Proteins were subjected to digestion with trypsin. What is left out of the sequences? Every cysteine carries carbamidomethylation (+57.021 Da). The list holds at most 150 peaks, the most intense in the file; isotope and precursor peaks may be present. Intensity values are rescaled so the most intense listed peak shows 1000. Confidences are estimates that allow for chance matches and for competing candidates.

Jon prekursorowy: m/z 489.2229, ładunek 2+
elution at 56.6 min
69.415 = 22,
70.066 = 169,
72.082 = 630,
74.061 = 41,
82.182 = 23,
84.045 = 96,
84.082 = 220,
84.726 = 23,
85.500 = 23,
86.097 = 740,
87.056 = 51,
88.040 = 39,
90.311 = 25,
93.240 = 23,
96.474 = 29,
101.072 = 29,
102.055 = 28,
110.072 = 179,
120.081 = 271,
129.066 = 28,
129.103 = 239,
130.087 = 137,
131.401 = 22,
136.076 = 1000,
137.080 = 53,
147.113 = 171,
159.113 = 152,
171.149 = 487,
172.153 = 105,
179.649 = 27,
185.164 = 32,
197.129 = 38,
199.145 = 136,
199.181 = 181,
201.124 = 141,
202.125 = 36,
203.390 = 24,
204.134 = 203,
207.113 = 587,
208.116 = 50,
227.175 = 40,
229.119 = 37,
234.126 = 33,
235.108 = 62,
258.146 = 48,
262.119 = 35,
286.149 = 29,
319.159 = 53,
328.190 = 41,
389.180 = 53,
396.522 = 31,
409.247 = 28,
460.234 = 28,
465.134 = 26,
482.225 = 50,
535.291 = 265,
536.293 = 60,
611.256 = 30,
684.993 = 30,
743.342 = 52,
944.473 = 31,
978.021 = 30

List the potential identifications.
AYNFYDGK
Posterior probability: 99%

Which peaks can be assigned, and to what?
mz,ion
147.113,y1 +K
204.134,y2 +G
319.159,y3 +D
482.225,y4 +Y
743.342,y6 +NF
235.108,b2 +AY
129.103,y1-H2O
130.087,y1-NH3
207.113,a2
84.082,immonium K-NH3
87.056,immonium N
88.040,immonium D
120.081,immonium F
136.076,immonium Y
137.080,immonium Y isotope
208.116,a2 isotope